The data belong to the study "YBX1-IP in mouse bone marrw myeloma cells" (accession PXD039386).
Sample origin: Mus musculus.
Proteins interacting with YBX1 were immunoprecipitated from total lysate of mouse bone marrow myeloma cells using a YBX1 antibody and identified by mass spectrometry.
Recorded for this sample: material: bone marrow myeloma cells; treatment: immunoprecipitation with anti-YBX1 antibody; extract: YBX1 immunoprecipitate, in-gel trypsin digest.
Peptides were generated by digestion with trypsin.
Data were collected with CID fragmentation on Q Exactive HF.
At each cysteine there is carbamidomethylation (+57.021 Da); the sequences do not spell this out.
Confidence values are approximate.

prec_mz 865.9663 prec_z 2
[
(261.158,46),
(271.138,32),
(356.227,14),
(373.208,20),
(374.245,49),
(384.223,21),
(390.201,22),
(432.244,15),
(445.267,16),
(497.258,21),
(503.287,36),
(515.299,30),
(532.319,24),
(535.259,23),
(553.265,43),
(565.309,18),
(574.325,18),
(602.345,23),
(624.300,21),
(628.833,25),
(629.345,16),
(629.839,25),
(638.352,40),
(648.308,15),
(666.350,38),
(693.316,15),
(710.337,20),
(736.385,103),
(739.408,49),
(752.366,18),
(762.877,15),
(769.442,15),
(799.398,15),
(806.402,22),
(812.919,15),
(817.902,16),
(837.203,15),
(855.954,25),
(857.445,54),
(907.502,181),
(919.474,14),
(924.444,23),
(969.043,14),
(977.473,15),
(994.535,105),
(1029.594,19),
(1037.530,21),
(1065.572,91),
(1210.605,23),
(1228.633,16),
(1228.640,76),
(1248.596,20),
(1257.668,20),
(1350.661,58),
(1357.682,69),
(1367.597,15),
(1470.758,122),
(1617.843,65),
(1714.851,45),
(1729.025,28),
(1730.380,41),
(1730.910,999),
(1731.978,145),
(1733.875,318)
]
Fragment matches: 261.16: b2, 374.25: b3, 390.20: int FLE, 432.24: y4, 503.29: b4, 553.27: int FLEY, 602.35: y6, 638.35: a5, 666.35: b5, 739.41: y7, 806.40: b7-H2O, 857.45: precursor-NH3++, 907.50: y9, 994.54: y10, 1065.57: y11, 1228.63: y12, 1357.68: y13, 1470.76: y14, 1617.84: y15, 1730.91: precursor
Interpretation: IFLEYASPAHAVDAVK
Assignment confidence: 99%
Formula: C81H123N19O23
Precursor mass error: +8.2 ppm
Intensity explained: 58%
Protein: Eukaryotic translation initiation factor 3 subunit B (Eif3b, Q8JZQ9)
Location: 222-237
Taxon: Mus musculus
Measured neutral mass: 1729.918 Da
Termini: one end was not made by the enzyme
Residues the ladder does not order: P8-A9, A11-V12, D13-K16